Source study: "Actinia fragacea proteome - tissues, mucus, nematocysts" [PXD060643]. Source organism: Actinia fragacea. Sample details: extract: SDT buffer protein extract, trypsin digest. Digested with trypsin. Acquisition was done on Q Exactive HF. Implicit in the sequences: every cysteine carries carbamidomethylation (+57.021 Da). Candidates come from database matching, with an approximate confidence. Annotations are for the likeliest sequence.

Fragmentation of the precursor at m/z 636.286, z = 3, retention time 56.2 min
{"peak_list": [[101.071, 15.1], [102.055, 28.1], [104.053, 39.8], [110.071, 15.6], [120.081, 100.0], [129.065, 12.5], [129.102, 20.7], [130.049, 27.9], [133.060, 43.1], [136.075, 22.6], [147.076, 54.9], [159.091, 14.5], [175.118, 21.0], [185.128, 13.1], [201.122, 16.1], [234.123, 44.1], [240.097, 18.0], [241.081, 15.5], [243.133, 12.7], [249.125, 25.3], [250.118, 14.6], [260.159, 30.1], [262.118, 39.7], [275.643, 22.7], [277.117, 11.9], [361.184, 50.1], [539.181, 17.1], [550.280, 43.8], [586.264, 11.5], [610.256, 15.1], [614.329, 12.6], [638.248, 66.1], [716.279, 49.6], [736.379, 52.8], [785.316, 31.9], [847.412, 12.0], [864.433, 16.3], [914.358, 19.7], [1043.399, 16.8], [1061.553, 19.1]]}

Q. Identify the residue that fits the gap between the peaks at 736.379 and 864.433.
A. They sit 128.054 apart, and that matches glutamine (Q) (residue mass 128.059).

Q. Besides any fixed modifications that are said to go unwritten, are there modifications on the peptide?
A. Nope.

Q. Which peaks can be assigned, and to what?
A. 101.071 imm. Q | 102.055 imm. E | 104.053 imm. M | 110.071 imm. H | 120.081 imm. F | 175.118 y(1) | 275.643 y(4)^2+ | 277.117 FE internal | 361.184 NVF internal | 539.181 b(5) | 550.280 y(4) | 610.256 a(6) | 638.248 b(6) | 736.379 y(6) | 785.316 b(7) | 847.412 y(7)-NH3 | 864.433 y(7) | 914.358 b(8) | 1043.399 b(9)

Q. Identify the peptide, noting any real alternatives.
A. DGHDNVFEEQVSPMFR
P(correct): 0.99

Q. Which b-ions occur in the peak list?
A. b5, b6, b7, b8 and b9.

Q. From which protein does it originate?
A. FERM, ARHGEF and pleckstrin domain-containing protein 1-like (LOC116291639, A0A6P8HFU6, Actinia tenebrosa), residues 646 to 661.

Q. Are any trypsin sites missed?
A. Zero.